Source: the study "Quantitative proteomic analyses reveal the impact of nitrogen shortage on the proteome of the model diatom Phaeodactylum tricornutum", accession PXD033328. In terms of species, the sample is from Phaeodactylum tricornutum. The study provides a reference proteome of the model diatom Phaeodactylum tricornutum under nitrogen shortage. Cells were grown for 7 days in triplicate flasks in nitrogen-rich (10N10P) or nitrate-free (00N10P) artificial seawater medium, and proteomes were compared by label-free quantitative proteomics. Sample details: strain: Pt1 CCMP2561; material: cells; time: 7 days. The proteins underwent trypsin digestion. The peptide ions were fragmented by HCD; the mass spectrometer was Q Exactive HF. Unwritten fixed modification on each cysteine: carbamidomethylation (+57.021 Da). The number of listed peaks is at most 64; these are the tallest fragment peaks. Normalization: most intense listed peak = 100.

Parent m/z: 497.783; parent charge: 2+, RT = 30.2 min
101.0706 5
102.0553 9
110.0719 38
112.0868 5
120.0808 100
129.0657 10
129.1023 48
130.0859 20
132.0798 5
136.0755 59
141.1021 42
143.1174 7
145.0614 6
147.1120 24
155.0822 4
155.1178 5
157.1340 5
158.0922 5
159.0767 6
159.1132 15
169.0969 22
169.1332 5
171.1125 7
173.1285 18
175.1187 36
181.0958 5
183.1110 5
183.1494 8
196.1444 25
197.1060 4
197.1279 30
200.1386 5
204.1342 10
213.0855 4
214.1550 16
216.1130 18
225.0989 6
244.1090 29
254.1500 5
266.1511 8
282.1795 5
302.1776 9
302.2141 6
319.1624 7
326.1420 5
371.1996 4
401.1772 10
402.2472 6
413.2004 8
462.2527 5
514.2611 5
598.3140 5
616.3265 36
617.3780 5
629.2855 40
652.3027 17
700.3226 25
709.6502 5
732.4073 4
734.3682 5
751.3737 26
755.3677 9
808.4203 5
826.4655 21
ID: APPLPTVDGK
Confidence: very strong, 99%
Next best: nothing close
PTMs: none
Theoretical neutral mass: 993.5495 Da
Share of listed intensity explained: 26%
Organism: Phaeodactylum tricornutum
Residues whose order the peaks leave open: A1-P2, P5-V7
Peak labels:
101.0706 5 n/a
102.0553 9 n/a
110.0719 38 n/a
112.0868 5 n/a
120.0808 100 n/a
129.0657 10 n/a
129.1023 48 y1-H2O
130.0859 20 y1-NH3
132.0798 5 n/a
136.0755 59 n/a
141.1021 42 a2
143.1174 7 n/a
145.0614 6 n/a
147.1120 24 y1
155.0822 4 n/a
155.1178 5 n/a
157.1340 5 n/a
158.0922 5 n/a
159.0767 6 n/a
159.1132 15 n/a
169.0969 22 b2
169.1332 5 n/a
171.1125 7 n/a
173.1285 18 n/a
175.1187 36 n/a
181.0958 5 n/a
183.1110 5 n/a
183.1494 8 n/a
196.1444 25 n/a
197.1060 4 n/a
197.1279 30 n/a
200.1386 5 n/a
204.1342 10 y2
213.0855 4 n/a
214.1550 16 n/a
216.1130 18 n/a
225.0989 6 n/a
244.1090 29 n/a
254.1500 5 n/a
266.1511 8 b3
282.1795 5 n/a
302.1776 9 n/a
302.2141 6 n/a
319.1624 7 y3
326.1420 5 n/a
371.1996 4 n/a
401.1772 10 n/a
402.2472 6 n/a
413.2004 8 internal-PTVD
462.2527 5 n/a
514.2611 5 n/a
598.3140 5 y6-H2O
616.3265 36 y6
617.3780 5 n/a
629.2855 40 n/a
652.3027 17 n/a
700.3226 25 n/a
709.6502 5 n/a
732.4073 4 n/a
734.3682 5 n/a
751.3737 26 n/a
755.3677 9 n/a
808.4203 5 n/a
826.4655 21 y8